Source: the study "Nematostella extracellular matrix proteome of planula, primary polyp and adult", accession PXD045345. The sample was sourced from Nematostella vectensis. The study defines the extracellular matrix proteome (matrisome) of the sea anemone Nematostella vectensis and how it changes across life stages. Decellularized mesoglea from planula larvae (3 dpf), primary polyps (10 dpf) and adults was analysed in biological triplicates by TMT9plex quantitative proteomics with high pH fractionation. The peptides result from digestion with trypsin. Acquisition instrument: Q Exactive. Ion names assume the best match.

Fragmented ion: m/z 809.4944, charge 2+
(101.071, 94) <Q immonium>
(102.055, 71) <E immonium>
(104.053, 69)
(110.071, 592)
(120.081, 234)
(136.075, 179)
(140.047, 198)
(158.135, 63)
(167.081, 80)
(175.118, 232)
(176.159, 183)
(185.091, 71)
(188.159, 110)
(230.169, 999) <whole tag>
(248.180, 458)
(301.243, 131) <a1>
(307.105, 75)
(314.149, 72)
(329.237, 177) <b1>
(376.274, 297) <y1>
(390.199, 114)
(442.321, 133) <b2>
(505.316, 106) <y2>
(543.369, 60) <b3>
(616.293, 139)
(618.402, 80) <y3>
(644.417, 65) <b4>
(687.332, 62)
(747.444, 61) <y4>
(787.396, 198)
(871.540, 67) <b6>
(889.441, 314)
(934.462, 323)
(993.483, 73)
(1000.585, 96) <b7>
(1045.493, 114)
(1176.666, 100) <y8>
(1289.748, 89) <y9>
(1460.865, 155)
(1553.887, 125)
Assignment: (tmt)-VLTTVQEIEK(tmt) 0.99
Monoisotopic mass: 1616.9755 Da; Error: -0.8 ppm; Protein match: Cyclin-G-associated kinase (NEMVEDRAFT_v1g96644, A7RX98); Protein's organism: Nematostella vectensis; Measured neutral mass: 1616.974 Da